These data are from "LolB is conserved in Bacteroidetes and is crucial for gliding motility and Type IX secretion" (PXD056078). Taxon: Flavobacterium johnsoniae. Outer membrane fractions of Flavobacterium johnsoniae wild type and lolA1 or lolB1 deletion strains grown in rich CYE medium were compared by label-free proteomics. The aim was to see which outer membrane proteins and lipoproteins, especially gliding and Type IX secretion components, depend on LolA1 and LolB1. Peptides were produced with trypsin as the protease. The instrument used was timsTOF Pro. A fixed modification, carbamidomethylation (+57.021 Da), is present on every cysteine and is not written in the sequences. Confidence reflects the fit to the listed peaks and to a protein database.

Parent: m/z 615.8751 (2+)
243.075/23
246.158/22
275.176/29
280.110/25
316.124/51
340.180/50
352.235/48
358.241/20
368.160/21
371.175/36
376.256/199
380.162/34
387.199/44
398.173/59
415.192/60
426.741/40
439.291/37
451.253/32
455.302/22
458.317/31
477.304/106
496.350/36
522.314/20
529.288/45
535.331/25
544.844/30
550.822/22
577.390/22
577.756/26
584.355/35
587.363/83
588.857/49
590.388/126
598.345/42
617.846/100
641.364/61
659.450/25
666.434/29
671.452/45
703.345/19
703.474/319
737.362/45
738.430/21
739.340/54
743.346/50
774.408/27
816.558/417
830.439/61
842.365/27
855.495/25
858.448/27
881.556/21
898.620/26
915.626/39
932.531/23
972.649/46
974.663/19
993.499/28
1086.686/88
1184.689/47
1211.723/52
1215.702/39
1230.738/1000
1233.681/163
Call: GSNGVILITTKK (confidence 0.99)
Mods: none
Formula: C54H99N15O17
Matched intensity: 63%
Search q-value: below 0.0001
Observed mass: 1229.736 Da
Peak annotations: 1230.738 precursor | 816.558 y7 | 703.474 y6 | 376.256 y3 | 590.388 y5 | 477.304 y4 | 1086.686 y10 | 587.363 y11++ | 641.364 b7 | 415.192 b5 | 398.173 b5-NH3 | 316.124 b4 | 352.235 y6++ | 972.649 y9 | 387.199 a5 | 915.626 y8 | 458.317 y8++ | 535.331 y10-NH3++ | 855.495 b9 | 358.241 y3-H2O